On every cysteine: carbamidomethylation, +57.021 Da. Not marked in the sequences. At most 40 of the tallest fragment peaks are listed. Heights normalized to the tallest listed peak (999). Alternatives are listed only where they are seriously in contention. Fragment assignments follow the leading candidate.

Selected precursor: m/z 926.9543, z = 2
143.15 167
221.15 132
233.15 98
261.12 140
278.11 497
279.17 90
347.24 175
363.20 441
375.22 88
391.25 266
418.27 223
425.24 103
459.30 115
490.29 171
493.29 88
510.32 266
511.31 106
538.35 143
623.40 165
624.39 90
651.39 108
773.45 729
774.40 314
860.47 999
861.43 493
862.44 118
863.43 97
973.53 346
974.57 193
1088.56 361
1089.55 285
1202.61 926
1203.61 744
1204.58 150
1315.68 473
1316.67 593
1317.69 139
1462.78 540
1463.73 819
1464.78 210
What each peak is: 347.24 is y3 +AEK, 418.27 is y4 +A, 773.45 is y7 +PEE, 860.47 is y8 +S, 973.53 is y9 +I, 1088.56 is y10 +D, 1202.61 is y11 +N, 1315.68 is y12 +L, 1462.78 is y13 +F, 221.15 is b2 +GY, 278.11 is b3 +G, 391.25 is b4 +I, 538.35 is b5 +F, 651.39 is b6 +L, 261.12 is b3-NH3, 363.20 is a4, 510.32 is a5, 623.40 is a6, 774.40 is y7 M+1, 861.43 is y8 M+1, 974.57 is y9 M+1, 1089.55 is y10 M+1, 1203.61 is y11 M+1
Call: GYGIFLNDISPEEAAEK, probability 0.99
Mods: none
Molecular formula: C83H125N19O29
Monoisotopic mass: 1851.8891 Da
Bonds covered: 11 of 16
Organism: Nitrosopumilus maritimus
Residues the ladder does not order: G1-Y2, P11-E13, A15-K17

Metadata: The analysed material came from Nitrosopumilus maritimus SCM1. The sample: strain: SCM1; material: whole cells; medium: trace metal clean medium with 1 mM ammonia. The peptides result from digestion with trypsin. Run on Orbitrap Fusion. Fragment m/z values are accurate only to about 0.5.